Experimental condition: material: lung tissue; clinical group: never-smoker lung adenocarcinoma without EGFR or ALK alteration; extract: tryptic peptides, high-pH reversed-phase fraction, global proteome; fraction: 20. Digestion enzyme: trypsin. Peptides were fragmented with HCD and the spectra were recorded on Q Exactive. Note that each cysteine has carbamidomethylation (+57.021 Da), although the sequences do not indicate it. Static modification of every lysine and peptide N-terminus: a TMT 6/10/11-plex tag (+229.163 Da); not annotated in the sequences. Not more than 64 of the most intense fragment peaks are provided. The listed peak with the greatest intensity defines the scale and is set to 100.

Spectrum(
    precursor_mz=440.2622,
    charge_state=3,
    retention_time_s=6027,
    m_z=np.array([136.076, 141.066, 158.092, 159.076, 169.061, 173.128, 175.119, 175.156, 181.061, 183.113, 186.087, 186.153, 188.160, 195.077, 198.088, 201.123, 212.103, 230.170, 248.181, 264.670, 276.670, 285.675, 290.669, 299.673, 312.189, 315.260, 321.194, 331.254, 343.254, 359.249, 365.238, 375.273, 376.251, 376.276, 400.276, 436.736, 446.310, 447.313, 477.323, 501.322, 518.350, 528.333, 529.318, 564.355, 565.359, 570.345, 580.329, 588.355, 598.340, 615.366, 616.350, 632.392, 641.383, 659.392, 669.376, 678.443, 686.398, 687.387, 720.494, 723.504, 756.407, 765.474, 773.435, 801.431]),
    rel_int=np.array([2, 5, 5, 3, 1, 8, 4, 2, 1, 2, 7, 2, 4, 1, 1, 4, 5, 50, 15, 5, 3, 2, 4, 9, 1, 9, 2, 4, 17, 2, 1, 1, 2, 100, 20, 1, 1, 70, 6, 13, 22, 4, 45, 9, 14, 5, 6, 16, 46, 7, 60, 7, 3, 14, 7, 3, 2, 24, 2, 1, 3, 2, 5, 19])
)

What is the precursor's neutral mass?
Taking the proton mass 1.00728 off the m/z and then multiplying by 3 gives 1317.765 Da.

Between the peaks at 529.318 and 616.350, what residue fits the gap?
For a gap of 87.032, the match is serine (S), with residue mass 87.032.

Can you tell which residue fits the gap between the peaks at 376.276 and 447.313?
The step is 71.037; alanine (A) has residue mass 71.037 and matches it.

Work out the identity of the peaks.
y1+ +K (376.276), y2+ +A (447.313), y3+ +A (518.350), y4+ +N (632.392), b1+ +L (343.254), b2+ +G (400.276), b3+ +E (529.318), b4+ +S (616.350), b5+ +A (687.387), b6+ +N (801.431), y1-NH3+ (359.249), y4-NH3+ (615.366), y5-NH3+ (686.398), y6-NH3+ (773.435), b4-H2O+ (598.340), b5-H2O+ (669.376), a1+ (315.260), a3+ (501.322), a4+ (588.355), a5+ (659.392), internal-SA-H2O (141.066), internal-AN-CO (158.092), internal-SA (159.076), internal-AN (186.087), cleaved tag (230.170)

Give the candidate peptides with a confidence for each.
LGESANAAK
Est. probability: 0.99
Other candidates: n/a

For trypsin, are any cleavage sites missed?
No missed sites.

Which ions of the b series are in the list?
b1, b2, b3, b4, b5 and b6.